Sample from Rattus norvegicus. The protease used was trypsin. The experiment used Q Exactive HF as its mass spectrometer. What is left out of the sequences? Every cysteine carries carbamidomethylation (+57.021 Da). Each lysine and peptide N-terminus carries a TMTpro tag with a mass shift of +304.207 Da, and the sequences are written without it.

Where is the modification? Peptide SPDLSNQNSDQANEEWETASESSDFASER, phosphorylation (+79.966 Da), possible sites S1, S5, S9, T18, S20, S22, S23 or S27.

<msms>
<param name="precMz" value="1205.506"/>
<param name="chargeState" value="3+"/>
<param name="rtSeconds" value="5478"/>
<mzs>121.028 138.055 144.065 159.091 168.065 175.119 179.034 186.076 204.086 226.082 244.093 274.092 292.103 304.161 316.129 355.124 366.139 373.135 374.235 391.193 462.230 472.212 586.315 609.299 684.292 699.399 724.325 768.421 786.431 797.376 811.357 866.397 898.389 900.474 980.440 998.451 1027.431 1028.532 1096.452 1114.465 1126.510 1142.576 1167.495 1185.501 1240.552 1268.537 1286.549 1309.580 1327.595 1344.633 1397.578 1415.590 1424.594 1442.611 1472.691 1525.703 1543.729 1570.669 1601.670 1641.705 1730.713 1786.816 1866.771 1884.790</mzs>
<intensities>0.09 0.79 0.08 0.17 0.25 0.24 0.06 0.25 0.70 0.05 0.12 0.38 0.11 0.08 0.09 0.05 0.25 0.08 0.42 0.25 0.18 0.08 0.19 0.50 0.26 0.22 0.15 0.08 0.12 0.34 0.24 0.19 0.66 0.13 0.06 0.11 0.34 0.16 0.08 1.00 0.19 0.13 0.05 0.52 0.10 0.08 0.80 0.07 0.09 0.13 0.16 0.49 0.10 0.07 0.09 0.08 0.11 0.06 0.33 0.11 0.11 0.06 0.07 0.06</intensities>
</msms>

Position of the modification: S1. Written out: S[Phospho]PDLSNQNSDQANEEWETASESSDFASER. A fit to b1 at 472.212, b3 at 684.292 and b4 at 797.376 is obtained with S1 and not with S5. The ion evidence from b3 at 684.292, b4 at 797.376 and b7 at 1126.510 matches a modified S1 and not a modification on S9. Fits S1, not T18: b4 at 797.376, y12 at 1286.549 and y13 at 1415.590.

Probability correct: 0.99
Peak labels: 1114.47 y10; 1286.55 y12; 898.39 y8; 1185.50 y11; 609.30 y5; 1415.59 y13; 1027.43 y9; 797.38 b4; 1601.67 y14; 684.29 b3; 391.19 y3; 811.36 y7; 175.12 y1; 699.40 b4-H3PO4; 1126.51 b7; 586.32 b3-H3PO4; 866.40 b5-H2O; 462.23 y4; 159.09 W immonium; 1028.53 b7-H3PO4; 1397.58 y13-H2O; 724.33 y6; 1142.58 b8-H3PO4; 900.47 b6-H3PO4; 1344.63 b10-H3PO4; 786.43 b5-H3PO4; 244.09 internal-DQ; 1641.71 b12; 1543.73 b12-H3PO4; 1730.71 y15; 998.45 b6; 1424.59 b10-H2O; 1240.55 b8; 316.13 internal-EW; 1472.69 b11-H3PO4; 1327.60 b9; 472.21 b1; 373.14 internal-NEE; 1268.54 y12-H2O; 304.16 y2; 1096.45 y10-H2O; 1866.77 b14-H2O; 1442.61 b10; 1309.58 b9-H2O; 1884.79 b14; 1570.67 b11; 1786.82 b14-H3PO4; 980.44 b6-H2O; 355.12 internal-NEE-H2O; 1167.50 y11-H2O